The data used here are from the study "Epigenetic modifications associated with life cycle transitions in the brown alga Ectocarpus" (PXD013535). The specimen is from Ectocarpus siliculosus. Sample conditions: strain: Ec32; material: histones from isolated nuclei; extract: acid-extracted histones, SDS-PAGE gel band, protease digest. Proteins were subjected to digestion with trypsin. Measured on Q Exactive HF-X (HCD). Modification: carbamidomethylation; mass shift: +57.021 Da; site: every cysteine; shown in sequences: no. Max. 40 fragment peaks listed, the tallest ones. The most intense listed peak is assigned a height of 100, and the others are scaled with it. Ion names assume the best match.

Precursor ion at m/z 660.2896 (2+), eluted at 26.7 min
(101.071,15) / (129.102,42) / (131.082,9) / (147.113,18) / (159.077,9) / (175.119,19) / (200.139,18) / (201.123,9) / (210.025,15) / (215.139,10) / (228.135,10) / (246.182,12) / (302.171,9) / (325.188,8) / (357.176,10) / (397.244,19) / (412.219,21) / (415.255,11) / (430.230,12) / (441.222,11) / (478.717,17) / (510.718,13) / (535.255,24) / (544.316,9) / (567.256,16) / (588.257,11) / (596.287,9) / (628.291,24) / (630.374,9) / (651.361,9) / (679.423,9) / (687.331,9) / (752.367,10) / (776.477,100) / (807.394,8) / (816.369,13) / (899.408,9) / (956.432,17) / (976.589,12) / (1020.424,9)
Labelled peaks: a2 159.077, y1 175.119, b4 357.176, y3 441.222, y8-CH4SO++ 478.717, y8++ 510.718, y9-CH4SO++ 535.255, y9++ 567.256, y4 588.257, precursor-CH4SO++ 628.291, y5 687.331, y6-CH4SO 752.367, y6 816.369, y7-CH4SO 899.408, y8-CH4SO 956.432, y8 1020.424
Best match: ADLGM[+15.9949]EVM[+15.9949]HER (firm)
Modifications: oxidation on M5 and oxidation on M8; Mass error: +0.1 ppm; Matched intensity: 36%; Backbone bonds with an ion: 8 of 10; Order not shown by the fragments: A1-D2, H9-E10